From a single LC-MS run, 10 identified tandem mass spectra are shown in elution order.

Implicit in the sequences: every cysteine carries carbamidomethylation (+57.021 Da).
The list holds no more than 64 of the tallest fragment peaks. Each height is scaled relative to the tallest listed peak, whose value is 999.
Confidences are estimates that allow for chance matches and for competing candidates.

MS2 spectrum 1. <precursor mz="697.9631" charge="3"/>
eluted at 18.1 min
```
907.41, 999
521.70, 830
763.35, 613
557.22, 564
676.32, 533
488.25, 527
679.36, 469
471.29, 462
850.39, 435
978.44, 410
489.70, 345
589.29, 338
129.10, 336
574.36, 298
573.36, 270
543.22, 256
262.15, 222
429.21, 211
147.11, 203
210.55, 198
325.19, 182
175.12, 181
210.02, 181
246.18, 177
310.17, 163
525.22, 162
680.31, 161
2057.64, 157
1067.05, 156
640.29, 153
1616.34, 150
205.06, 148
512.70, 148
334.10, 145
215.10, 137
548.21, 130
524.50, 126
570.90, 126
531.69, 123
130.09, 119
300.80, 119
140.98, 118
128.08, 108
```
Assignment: M[Oxidation]GEVNHDQDAAGSSSTPESR selected as M+1 (confidence 99%)
Elemental formula: C80H127N27O37S; Calculated monoisotopic mass: 2089.8607 Da; Intensity explained: 52%; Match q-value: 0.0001; Neutral mass: 2090.867 Da (M+1 peak)
Interpreted peaks: y1 +R at 175.12; y2 +S at 262.15; y4 +PE at 488.25; y5 +T at 589.29; y6 +S at 676.32; y7 +S at 763.35; y8 +S at 850.39; y9 +G at 907.41; y10 +A at 978.44; b2 +M[Oxidation]G at 205.06; b3 +E at 334.10; b9++ at 521.70; b10++ +A at 557.22; b9-H2O++ at 512.70; b10-H2O++ at 548.21

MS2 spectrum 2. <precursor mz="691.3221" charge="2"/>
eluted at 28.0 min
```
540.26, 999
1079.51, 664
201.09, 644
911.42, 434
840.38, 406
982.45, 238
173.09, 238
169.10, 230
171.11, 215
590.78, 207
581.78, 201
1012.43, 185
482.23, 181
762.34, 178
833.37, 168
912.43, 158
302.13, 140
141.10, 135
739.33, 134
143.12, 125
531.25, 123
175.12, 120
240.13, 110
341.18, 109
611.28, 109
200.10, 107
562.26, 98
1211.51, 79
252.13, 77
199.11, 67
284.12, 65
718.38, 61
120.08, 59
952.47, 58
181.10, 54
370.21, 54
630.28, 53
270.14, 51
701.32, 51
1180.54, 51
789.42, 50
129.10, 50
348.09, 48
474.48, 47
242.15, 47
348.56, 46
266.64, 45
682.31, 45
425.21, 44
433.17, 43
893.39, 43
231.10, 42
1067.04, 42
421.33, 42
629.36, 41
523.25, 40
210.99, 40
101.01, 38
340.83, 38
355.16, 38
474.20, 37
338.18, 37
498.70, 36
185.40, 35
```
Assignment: AETPAATQEGSYR selected as M+1 (confidence 99%)
Elemental formula: C57H89N17O23; Calculated monoisotopic mass: 1379.6317 Da; Intensity explained: 73%; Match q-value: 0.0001; Neutral mass: 1380.630 Da (M+1 peak)
Interpreted peaks: y1 +R at 175.12; y2 +Y at 338.18; y3 +S at 425.21; y4 +G at 482.23; y5 +E at 611.28; y6 +Q at 739.33; y7 +T at 840.38; y8 +A at 911.42; y9 +A at 982.45; y10 +P at 1079.51; y10++ at 540.26; y11++ +T at 590.78; b2 +AE at 201.09; b3 +T at 302.13; y10-H2O++ at 531.25; y11-H2O++ at 581.78; b3-H2O at 284.12; b6-H2O at 523.25; a2 at 173.09; parent-NH3++ at 682.31; internal PA-CO at 141.10; internal PA at 169.10; internal TP-CO at 171.11; internal TP-H2O at 181.10; internal TP at 199.11; internal ET at 231.10; internal PAA at 240.13; internal TPA-H2O at 252.13; internal TPA at 270.14; internal TPAA at 341.18

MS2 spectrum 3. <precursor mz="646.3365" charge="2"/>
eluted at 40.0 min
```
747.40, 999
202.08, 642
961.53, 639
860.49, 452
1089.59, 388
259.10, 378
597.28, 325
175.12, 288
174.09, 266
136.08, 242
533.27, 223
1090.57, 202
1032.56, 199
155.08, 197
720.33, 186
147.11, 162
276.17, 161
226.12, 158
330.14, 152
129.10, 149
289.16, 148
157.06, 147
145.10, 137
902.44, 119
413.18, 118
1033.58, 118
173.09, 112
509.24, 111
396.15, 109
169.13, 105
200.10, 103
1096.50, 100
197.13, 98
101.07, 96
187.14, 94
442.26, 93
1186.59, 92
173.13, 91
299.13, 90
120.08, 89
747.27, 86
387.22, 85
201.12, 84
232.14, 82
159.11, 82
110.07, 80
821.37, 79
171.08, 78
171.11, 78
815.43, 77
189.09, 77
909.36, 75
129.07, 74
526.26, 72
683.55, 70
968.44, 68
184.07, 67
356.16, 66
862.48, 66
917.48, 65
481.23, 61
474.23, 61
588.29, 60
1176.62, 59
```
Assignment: NSGATITIQETR selected as M+1 (confidence 99%)
Elemental formula: C52H91N17O21; Calculated monoisotopic mass: 1289.6575 Da; Intensity explained: 56%; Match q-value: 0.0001; Neutral mass: 1290.658 Da (M+1 peak)
Interpreted peaks: y1 +R at 175.12; y2 +T at 276.17; y4 +QE at 533.27; y6 +TI at 747.40; y7 +I at 860.49; y8 +T at 961.53; y9 +A at 1032.56; y10 +G at 1089.59; y11 +S at 1176.62; b2 +NS at 202.08; b3 +G at 259.10; b4 +A at 330.14; b2-H2O at 184.07; b5-H2O at 413.18; b6-H2O at 526.26; a2 at 174.09; internal GA at 129.07; internal AT-CO at 145.10; internal AT-H2O at 155.08; internal AT at 173.09; internal ATIT at 387.22; Imm-Q at 101.07

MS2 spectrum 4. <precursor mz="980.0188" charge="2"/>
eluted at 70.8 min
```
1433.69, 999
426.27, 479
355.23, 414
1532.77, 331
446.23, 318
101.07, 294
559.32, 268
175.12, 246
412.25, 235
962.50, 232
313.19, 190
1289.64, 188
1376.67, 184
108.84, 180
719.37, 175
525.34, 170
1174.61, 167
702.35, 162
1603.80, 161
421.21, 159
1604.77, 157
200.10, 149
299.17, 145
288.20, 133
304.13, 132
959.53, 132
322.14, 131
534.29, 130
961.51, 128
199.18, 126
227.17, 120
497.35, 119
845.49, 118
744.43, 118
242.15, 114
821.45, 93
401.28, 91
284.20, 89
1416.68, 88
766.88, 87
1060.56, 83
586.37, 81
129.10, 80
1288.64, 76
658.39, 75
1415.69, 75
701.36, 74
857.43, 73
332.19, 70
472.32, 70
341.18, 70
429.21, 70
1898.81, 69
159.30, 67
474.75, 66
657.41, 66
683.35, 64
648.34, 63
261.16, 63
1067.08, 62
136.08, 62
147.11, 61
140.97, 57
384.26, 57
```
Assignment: ILQAVGSDNTNTSANALIR selected as M+1 (confidence 99%)
Elemental formula: C81H140N26O30; Calculated monoisotopic mass: 1957.0229 Da; Intensity explained: 64%; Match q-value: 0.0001; Neutral mass: 1958.023 Da (M+1 peak)
Interpreted peaks: y1 +R at 175.12; y2 +I at 288.20; y3 +L at 401.28; y4 +A at 472.32; y5 +N at 586.37; y6 +A at 657.41; y7 +S at 744.43; y8 +T at 845.49; y9 +N at 959.53; y10 +T at 1060.56; y11 +N at 1174.61; y12 +D at 1289.64; y13 +S at 1376.67; y14 +G at 1433.69; y15 +V at 1532.77; y15++ at 766.88; y16 +A at 1603.80; b2 +IL at 227.17; b3 +Q at 355.23; b4 +A at 426.27; b5 +V at 525.34; y3-NH3 at 384.26; y14-H2O at 1415.69; y14-NH3 at 1416.68; y17-H2O++ at 857.43; a2 at 199.18; a5 at 497.35; internal QA at 200.10; internal LQ at 242.15; internal QAV at 299.17; internal LQA at 313.19; internal LQAV at 412.25; Imm-Q at 101.07

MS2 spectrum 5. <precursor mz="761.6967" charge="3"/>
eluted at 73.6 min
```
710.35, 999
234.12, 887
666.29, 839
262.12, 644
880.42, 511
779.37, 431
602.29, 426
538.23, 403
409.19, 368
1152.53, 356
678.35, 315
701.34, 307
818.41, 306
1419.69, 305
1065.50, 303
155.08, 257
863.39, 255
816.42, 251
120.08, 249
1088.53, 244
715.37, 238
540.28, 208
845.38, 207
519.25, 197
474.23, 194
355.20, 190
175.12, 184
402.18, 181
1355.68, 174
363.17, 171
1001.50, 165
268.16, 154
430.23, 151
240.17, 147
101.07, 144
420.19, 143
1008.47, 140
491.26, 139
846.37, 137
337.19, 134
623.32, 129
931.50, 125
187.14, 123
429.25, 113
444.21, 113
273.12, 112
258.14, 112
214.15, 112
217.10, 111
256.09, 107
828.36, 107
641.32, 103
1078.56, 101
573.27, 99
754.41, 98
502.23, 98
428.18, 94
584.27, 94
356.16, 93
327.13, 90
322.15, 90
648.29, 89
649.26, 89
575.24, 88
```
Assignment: NFTGVADSAPGLSGQTIQESM[Oxidation]R selected as M+1 (confidence 99%)
Elemental formula: C94H152N28O36S; Calculated monoisotopic mass: 2281.0645 Da; Intensity explained: 82%; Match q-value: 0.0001; Protein: 2-oxoglutarate dehydrogenase, mitochondrial (AXG93_4188s1010, A0A176WDE6); Location: 118-139; Neutral mass: 2282.068 Da (M+1 peak)
Interpreted peaks: y1 +R at 175.12; y2 +M[Oxidation] at 322.15; y3 +S at 409.19; y4 +E at 538.23; y5 +Q at 666.29; y6 +I at 779.37; y7 +T at 880.42; y8 +Q at 1008.47; y9 +G at 1065.50; y10 +S at 1152.53; y13 +PGL at 1419.69; y13++ at 710.35; b2 +NF at 262.12; b3 +T at 363.17; b4 +G at 420.19; b5 +V at 519.25; b9 at 863.39; y4-CH4SO at 474.23; y5-CH4SO at 602.29; y5-NH3 at 649.26; y6-CH4SO at 715.37; y7-CH4SO at 816.42; y9-CH4SO at 1001.50; y10-CH4SO at 1088.53; y13-CH4SO at 1355.68; y13-CH4SO++ at 678.35; y13-H2O++ at 701.34; b4-H2O at 402.18; b5-NH3 at 502.23; b6-NH3 at 573.27; b9-H2O at 845.38; b9-NH3 at 846.37; a2 at 234.12; a5 at 491.26; internal PG at 155.08; internal TGV at 258.14; internal PGL at 268.16; internal SGQ at 273.12; internal PGLS at 355.20; internal PGLSGQ at 540.28; Imm-Q at 101.07; Imm-F at 120.08

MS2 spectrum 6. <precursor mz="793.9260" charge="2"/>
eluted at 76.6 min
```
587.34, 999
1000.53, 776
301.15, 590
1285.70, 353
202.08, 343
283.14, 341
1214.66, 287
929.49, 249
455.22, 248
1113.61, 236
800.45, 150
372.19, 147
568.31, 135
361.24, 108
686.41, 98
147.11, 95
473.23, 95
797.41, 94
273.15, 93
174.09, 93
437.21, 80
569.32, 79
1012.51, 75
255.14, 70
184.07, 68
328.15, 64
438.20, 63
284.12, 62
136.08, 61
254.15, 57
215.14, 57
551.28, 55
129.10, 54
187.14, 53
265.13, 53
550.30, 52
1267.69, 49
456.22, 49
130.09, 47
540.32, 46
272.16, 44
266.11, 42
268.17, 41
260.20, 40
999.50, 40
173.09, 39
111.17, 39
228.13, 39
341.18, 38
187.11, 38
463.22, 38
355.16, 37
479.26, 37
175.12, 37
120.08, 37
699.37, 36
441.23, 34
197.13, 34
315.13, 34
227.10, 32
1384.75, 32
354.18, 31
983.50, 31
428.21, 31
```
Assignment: NSVATIAENVPETLK selected as M+1 (confidence 99%)
Elemental formula: C68H116N18O25; Calculated monoisotopic mass: 1584.8359 Da; Intensity explained: 85%; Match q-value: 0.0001; Neutral mass: 1585.837 Da (M+1 peak)
Interpreted peaks: y1 +K at 147.11; y2 +L at 260.20; y3 +T at 361.24; y5 +PE at 587.34; y6 +V at 686.41; y7 +N at 800.45; y8 +E at 929.49; y9 +A at 1000.53; y10 +I at 1113.61; y11 +T at 1214.66; y12 +A at 1285.70; b2 +NS at 202.08; b3 +V at 301.15; b4 +A at 372.19; b5 +T at 473.23; b10 at 999.50; y1-H2O at 129.10; y1-NH3 at 130.09; y5-H2O at 569.32; y9-NH3 at 983.50; y12-H2O at 1267.69; b2-H2O at 184.07; b3-H2O at 283.14; b4-H2O at 354.18; b4-NH3 at 355.16; b5-H2O at 455.22; b6-H2O at 568.31; a2 at 174.09; a3 at 273.15; internal AT at 173.09; internal SV at 187.11; internal TI-CO at 187.14; internal VP at 197.13; internal TI at 215.14; internal PE at 227.10; internal VAT-H2O at 254.15; internal VAT at 272.16; internal AEN at 315.13; internal PET at 328.15; internal IAEN at 428.21; internal PETL at 441.23

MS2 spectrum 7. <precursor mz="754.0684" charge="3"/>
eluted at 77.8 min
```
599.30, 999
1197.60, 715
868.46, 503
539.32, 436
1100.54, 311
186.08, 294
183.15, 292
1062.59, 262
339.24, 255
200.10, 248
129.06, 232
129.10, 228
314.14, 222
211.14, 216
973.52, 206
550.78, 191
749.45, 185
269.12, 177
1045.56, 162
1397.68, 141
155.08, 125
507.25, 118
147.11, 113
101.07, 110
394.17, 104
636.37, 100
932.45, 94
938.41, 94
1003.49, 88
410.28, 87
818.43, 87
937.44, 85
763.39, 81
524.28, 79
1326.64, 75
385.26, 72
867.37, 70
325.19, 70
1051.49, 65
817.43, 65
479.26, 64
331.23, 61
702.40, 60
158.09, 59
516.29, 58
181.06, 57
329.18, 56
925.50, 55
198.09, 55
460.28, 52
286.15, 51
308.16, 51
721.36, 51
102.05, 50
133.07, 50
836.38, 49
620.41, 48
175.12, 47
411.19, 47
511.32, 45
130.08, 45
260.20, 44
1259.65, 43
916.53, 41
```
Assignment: GAANPIPLKAEPPADDEIEALK selected as M+1 (confidence 99%)
Elemental formula: C100H163N25O34; Calculated monoisotopic mass: 2258.1794 Da; Intensity explained: 68%; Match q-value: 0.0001; Neutral mass: 2259.183 Da (M+1 peak)
Interpreted peaks: y2 +LK at 260.20; y3 +A at 331.23; y4 +E at 460.28; y6 +EI at 702.40; y7 +D at 817.43; y8 +D at 932.45; y9 +A at 1003.49; y10 +P at 1100.54; y10++ at 550.78; y11 +P at 1197.60; y11++ at 599.30; y12 +E at 1326.64; y13 +A at 1397.68; y14++ +K at 763.39; y16++ +PL at 868.46; y18++ +PI at 973.52; b3 +GAA at 200.10; b4 +N at 314.14; b6 +PI at 524.28; b11 at 1062.59; b5-NH3 at 394.17; b6-NH3 at 507.25; b10-NH3 at 916.53; b11-NH3 at 1045.56; a4 at 286.15; internal PI at 211.14; internal NPI at 325.19; internal KAE at 329.18; internal PLK at 339.24; internal PLKA at 410.28; internal PLKAE at 539.32; internal PIPLKA at 620.41; internal PLKAEP at 636.37; y7 M+1 at 818.43

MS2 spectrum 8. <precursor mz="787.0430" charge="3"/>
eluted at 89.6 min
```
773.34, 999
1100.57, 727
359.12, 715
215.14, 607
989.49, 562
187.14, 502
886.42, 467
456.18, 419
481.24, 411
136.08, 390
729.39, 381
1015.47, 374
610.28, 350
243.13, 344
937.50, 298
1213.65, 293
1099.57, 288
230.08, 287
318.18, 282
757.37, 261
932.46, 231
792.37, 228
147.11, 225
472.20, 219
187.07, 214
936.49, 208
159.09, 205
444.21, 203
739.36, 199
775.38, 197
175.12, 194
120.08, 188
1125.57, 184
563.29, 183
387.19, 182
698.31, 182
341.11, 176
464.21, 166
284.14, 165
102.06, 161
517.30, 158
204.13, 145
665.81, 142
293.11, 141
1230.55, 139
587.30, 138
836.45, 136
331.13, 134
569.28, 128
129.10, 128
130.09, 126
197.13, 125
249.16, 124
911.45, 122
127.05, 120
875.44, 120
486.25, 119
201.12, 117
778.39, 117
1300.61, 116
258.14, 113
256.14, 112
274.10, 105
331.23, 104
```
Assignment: LTGDVTSTPWGDLEIYEYNGK selected as M+1 (confidence 99%)
Elemental formula: C106H156N24O37; Calculated monoisotopic mass: 2357.1063 Da; Intensity explained: 54%; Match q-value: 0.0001; Neutral mass: 2358.107 Da (M+1 peak)
Interpreted peaks: y1 +K at 147.11; y2 +G at 204.13; y3 +N at 318.18; y4 +Y at 481.24; y5 +E at 610.28; y6 +Y at 773.34; y7 +I at 886.42; y8 +E at 1015.47; y11 +GDL at 1300.61; y13++ +PW at 792.37; b2 +LT at 215.14; b4 +GD at 387.19; b5 +V at 486.25; b6 +T at 587.30; b8 +ST at 775.38; b12 at 1230.55; y1-H2O at 129.10; y1-NH3 at 130.09; y4-NH3 at 464.21; b2-H2O at 197.13; b8-H2O at 757.37; a2 at 187.14; internal VT at 201.12; internal LE at 243.13; internal PW-CO at 256.14; internal TGD at 274.10; internal PW at 284.14; internal YE at 293.11; internal PWGD at 456.18; internal PWGDLE at 698.31; Imm-E at 102.06; Imm-Y at 136.08; Imm-W at 159.09

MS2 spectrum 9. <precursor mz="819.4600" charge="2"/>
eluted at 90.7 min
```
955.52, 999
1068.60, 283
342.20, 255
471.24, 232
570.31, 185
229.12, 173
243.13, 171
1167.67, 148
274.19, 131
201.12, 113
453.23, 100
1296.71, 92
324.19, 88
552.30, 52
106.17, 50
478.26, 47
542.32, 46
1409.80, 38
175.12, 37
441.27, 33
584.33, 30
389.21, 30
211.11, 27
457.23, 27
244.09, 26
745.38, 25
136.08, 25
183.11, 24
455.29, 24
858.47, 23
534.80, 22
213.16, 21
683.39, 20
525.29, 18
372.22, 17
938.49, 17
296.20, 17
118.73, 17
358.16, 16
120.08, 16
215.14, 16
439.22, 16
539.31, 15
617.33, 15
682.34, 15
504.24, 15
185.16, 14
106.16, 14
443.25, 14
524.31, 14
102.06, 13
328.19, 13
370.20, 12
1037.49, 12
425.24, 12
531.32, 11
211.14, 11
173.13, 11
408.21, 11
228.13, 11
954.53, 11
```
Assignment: EVLEVIPLQLN[Deamidated]DVR (confidence 99%)
Elemental formula: C73H124N18O24; Calculated monoisotopic mass: 1636.9036 Da; Mass error: +1.1 ppm; Intensity explained: 88%; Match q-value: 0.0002; Neutral mass: 1636.905 Da
Interpreted peaks: y1 +R at 175.12; y2 +V at 274.19; y3 +D at 389.21; y4 +N[Deamidated] at 504.24; y5 +L at 617.33; y6 +Q at 745.38; y7 +L at 858.47; y8 +P at 955.52; y8++ at 478.26; y9 +I at 1068.60; y9++ at 534.80; y10 +V at 1167.67; y11 +E at 1296.71; y12 +L at 1409.80; b2 +EV at 229.12; b3 +L at 342.20; b4 +E at 471.24; b5 +V at 570.31; b6 +I at 683.39; y8-NH3 at 938.49; b2-H2O at 211.11; b3-H2O at 324.19; b4-H2O at 453.23; b5-H2O at 552.30; a1 at 102.06; a2 at 201.12; a4 at 443.25; a5 at 542.32; internal VL-CO at 185.16; internal IP at 211.14; internal VL at 213.16; internal LE-CO at 215.14; internal LE at 243.13; internal VLEV at 441.27; internal LEVI at 455.29

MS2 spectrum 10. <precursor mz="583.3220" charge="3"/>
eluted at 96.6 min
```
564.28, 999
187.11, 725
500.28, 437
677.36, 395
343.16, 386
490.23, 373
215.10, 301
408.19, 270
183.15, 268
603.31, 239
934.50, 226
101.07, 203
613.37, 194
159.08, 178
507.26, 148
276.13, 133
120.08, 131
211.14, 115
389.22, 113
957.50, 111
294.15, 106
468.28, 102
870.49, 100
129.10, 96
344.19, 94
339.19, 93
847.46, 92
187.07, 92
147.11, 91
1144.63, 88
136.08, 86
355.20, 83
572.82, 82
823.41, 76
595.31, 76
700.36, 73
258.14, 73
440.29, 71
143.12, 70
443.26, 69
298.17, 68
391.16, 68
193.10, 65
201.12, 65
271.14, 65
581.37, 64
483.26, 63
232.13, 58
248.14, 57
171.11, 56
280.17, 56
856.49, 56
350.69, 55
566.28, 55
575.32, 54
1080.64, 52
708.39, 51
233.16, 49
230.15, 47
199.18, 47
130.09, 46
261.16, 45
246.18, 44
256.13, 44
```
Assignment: DVQFLPISGLLGVNM[Oxidation]K selected as M+1 (confidence 99%)
Elemental formula: C79H131N19O23S; Calculated monoisotopic mass: 1745.9386 Da; Intensity explained: 86%; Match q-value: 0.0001; Neutral mass: 1746.944 Da (M+1 peak)
Interpreted peaks: y1 +K at 147.11; y2 +M[Oxidation] at 294.15; y3 +N at 408.19; y4 +V at 507.26; y5 +G at 564.28; y6 +L at 677.36; y6++ at 339.19; y8 +GL at 847.46; y9 +S at 934.50; y11 +PI at 1144.63; y11++ at 572.82; b2 +DV at 215.10; b3 +Q at 343.16; b4 +F at 490.23; b5 +L at 603.31; b6 +P at 700.36; b9 +ISG at 957.50; y1-H2O at 129.10; y1-NH3 at 130.09; y2-CH4SO at 230.15; y3-CH4SO at 344.19; y3-NH3 at 391.16; y4-CH4SO at 443.26; y5-CH4SO at 500.28; y6-CH4SO at 613.37; y11-CH4SO at 1080.64; a2 at 187.11; a5 at 575.32; internal GL-CO at 143.12; internal GL at 171.11; internal LP-CO at 183.15; internal IS at 201.12; internal LP at 211.14; internal FL-CO at 233.16; internal QF-CO at 248.14; internal ISG at 258.14; internal FL at 261.16; internal GVN at 271.14; internal QF at 276.13; internal PIS-H2O at 280.17; internal PIS at 298.17; internal PISG at 355.20; internal QFL at 389.22; internal PISGL at 468.28; internal PISGLL at 581.37; Imm-Q at 101.07; Imm-F at 120.08

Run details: The sample originates from Marchantia polymorpha. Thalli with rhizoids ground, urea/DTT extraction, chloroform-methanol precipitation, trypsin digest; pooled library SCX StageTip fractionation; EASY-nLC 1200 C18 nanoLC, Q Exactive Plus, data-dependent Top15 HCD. The sample: run type: fraction series; material: thallus with rhizoids; pooled conditions: Tak-1, Tak-2, Mpfer-1, Mpmri-1; extract: strong cation exchange fractionation; fraction: SCX fraction 5. The enzyme used for digestion was trypsin. These are HCD spectra acquired on Q Exactive Plus.